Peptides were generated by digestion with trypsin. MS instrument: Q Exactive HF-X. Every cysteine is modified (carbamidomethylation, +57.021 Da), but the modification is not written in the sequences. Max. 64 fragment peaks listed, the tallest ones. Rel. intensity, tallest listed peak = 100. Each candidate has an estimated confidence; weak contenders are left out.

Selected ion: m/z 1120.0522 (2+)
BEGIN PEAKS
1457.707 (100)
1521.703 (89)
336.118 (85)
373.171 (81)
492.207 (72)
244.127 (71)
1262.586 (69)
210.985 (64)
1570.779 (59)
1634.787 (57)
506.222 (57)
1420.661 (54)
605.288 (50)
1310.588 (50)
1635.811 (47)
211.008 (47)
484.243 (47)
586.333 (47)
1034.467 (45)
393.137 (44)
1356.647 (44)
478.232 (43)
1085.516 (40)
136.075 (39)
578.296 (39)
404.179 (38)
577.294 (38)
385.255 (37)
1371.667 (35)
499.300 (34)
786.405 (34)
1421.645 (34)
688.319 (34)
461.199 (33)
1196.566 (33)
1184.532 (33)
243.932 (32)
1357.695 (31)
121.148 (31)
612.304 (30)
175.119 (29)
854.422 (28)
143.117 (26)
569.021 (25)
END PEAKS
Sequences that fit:
1) GIDGYVITSALDTM(+15.99)AESNPLR [firm]
Modifications: oxidation on M14; Chemical formula: C95H155N25O35S; Error: +2.7 ppm; Neutral mass: 2238.090 Da; Order taken from the database: G1-Y5, S9-A10, L11-D12, T13-M14, A15-E16, P19-L20
Peaks accounted for: 136.075 is Imm-Y; 143.117 is a2; 175.119 is y1; 336.118 is int. DGY; 385.255 is y3; 499.300 is y4; 506.222 is b5; 577.294 is a6; 586.333 is y5; 605.288 is b6; 786.405 is y7; 1034.467 is y9; 1085.516 is y10-CH4SO; 1262.586 is y11; 1420.661 is y13; 1457.707 is y14-CH4SO; 1521.703 is y14; 1634.787 is y15